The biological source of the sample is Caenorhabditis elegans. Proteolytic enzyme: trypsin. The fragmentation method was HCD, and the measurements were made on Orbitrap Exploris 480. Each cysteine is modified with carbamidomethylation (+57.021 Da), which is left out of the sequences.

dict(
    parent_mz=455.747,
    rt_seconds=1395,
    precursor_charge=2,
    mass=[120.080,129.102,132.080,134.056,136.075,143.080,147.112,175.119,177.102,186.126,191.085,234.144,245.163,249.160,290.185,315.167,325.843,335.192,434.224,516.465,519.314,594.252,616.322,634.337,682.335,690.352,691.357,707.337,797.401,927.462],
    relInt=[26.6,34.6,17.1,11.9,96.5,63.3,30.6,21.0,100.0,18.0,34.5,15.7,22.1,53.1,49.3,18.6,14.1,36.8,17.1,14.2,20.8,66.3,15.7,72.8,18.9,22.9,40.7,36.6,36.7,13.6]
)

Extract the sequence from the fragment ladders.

Since the precursor at m/z 455.747 has charge 2+, its neutral mass is 909.479 Da.

y ladder from the C-terminus, baseline water + proton = 19.018:
y1 147.112: +128.094 = K
y2 234.144: +87.032 = S
y3 335.192: +101.048 = T
y5 519.314: +184.122 = tentatively A + L/I, order unknown
y6 634.337: +115.023 = D
y7 797.401: +163.064 = Y
What is left from the last y ion to MH+: 113.09 = L/I

Sequence with mass gaps: LYD(184.122 Da)TSK. L is written for L/I.

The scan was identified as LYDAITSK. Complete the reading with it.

184.122 Da is AI, whose residues add up to 184.121.
The peptide's calculated mass is 909.481 Da.

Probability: 0.99
Fragment assignments: 147.11 -> y1 +K, 234.14 -> y2 +S, 335.19 -> y3 +T, 519.31 -> y5 +AI, 634.34 -> y6 +D, 797.40 -> y7 +Y, 129.10 -> y1-H2O, 616.32 -> y6-H2O, 249.16 -> a2, 136.08 -> immonium Y